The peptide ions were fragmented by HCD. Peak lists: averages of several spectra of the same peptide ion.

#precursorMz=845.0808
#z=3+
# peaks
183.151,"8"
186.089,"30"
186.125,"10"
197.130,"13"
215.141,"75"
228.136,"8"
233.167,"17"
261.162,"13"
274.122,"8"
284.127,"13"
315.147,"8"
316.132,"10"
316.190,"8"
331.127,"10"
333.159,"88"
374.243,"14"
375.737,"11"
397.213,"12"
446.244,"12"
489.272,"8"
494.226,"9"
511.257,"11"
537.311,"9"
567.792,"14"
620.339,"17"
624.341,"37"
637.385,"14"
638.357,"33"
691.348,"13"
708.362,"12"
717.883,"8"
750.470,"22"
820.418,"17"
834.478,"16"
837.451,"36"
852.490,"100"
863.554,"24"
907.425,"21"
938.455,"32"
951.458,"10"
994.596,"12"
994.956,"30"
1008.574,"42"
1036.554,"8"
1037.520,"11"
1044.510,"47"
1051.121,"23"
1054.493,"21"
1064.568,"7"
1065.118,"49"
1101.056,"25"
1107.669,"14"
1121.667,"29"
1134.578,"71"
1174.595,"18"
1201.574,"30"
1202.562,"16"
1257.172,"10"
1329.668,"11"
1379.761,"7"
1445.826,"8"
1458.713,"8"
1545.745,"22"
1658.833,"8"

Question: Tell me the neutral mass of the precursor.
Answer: The value is 2532.221 Da, the product of (m/z − 1.00728) and 3.

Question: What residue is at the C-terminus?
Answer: The residue is lysine (K).

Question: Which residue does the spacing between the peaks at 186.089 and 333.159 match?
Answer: The observed gap, 147.070, agrees with the residue mass of phenylalanine (F), 147.068.

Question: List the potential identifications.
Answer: NAFIVSNELSEKFFSEAMDNLK
Confidence in the match: very strong

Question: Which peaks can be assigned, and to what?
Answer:
374.243	y(3) +NLK
489.272	y(4) +D
691.348	y(6) +AM
907.425	y(8) +SE
1054.493	y(9) +F
1201.574	y(10) +F
1329.668	y(11) +K
1458.713	y(12) +E
1545.745	y(13) +S
1658.833	y(14) +L
951.458	y(16)²⁺ +NE
1044.510	y(18)²⁺ +VS
1101.056	y(19)²⁺ +I
1174.595	y(20)²⁺ +F
186.089	b(2) +NA
333.159	b(3) +F
446.244	b(4) +I
315.147	b(3)-H2O
316.132	b(3)-NH3
331.127	internal SNE
1202.562	y(10) M+1